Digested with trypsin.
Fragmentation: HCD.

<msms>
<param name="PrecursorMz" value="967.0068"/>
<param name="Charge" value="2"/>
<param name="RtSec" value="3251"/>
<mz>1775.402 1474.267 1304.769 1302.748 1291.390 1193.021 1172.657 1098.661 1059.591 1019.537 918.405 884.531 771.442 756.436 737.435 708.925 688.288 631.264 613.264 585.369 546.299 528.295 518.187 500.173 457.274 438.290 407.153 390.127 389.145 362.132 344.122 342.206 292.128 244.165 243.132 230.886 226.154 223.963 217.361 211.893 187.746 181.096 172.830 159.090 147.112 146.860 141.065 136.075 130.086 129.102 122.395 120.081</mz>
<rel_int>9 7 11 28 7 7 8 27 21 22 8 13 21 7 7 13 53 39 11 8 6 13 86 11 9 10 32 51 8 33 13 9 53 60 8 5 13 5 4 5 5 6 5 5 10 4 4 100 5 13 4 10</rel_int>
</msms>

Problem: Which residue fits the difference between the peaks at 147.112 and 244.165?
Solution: Between the peaks lies a gap of 97.053, matching proline (P), for which the residue mass is 97.053.

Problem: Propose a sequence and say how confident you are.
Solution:
* (pyro)-QDYQLGFTLIWKNVPK (prob. 99%)

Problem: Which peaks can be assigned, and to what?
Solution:
m/z 120.08: immonium F
m/z 129.10: y_1-H2O
m/z 130.09: y_1-NH3
m/z 136.08: immonium Y
m/z 147.11: y_1
m/z 159.09: immonium W
m/z 226.15: y_2-H2O
m/z 244.17: y_2
m/z 292.13: int YQ
m/z 362.13: a_3
m/z 390.13: b_3
m/z 407.15: int DYQ
m/z 457.27: y_4
m/z 500.17: b_4-H2O
m/z 518.19: b_4
m/z 585.37: y_5
m/z 613.26: b_5-H2O
m/z 631.26: b_5
m/z 688.29: b_6
m/z 771.44: y_6
m/z 884.53: y_7
m/z 1098.66: y_9
m/z 1302.75: y_11

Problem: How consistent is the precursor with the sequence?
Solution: Calculated m/z 967.0145 implies an error of -8.0 ppm.

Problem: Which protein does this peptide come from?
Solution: Aminoacyl tRNA synthase complex-interacting multifunctional protein 2 (AIMP2, Q13155), residues 179 to 194.

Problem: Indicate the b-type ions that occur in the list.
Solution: b3, b4, b5 and b6.